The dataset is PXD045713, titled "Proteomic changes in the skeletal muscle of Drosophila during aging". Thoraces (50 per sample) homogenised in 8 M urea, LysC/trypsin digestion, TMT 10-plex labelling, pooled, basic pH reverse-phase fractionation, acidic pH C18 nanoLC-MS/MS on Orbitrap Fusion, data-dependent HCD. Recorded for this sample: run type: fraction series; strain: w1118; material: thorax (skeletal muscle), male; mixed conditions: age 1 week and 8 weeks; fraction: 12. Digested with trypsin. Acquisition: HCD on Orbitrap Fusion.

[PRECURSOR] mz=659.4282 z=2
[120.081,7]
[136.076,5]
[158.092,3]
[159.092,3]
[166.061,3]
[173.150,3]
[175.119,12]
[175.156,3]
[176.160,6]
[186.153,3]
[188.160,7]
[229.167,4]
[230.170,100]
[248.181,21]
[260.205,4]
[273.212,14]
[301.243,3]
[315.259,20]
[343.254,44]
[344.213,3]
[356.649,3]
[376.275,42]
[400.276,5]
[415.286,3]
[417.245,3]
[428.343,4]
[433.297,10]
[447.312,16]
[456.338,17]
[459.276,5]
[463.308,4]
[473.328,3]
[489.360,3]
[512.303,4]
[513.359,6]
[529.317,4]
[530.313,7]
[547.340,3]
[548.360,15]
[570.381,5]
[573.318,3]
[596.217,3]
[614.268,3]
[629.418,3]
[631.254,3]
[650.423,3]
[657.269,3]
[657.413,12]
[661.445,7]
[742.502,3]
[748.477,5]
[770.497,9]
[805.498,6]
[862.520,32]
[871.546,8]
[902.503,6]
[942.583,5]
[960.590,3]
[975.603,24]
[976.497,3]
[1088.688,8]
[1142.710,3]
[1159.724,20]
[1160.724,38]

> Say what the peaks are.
{"y1 +K(tmt)": 376.275, "y2 +A": 447.312, "y3 +T": 548.360, "y4 +I": 661.445, "y5 +S": 748.477, "y6 +G": 805.498, "y7 +G": 862.520, "y8 +I": 975.603, "b1 +(tmt)-L": 343.254, "b2 +I": 456.338, "b3 +G": 513.359, "b4 +G": 570.381, "b5 +S": 657.413, "b6 +I": 770.497, "b7 +T": 871.546, "b8 +A": 942.583, "a1": 315.259, "a2": 428.343, "a5": 629.418, "a6": 742.502, "parent-H2O^2": 650.423, "whole tag": 230.170}

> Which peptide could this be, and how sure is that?
- (tmt)-LIGGSITAK(tmt) - firm

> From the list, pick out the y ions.
y1, y2, y3, y4, y5, y6, y7 and y8.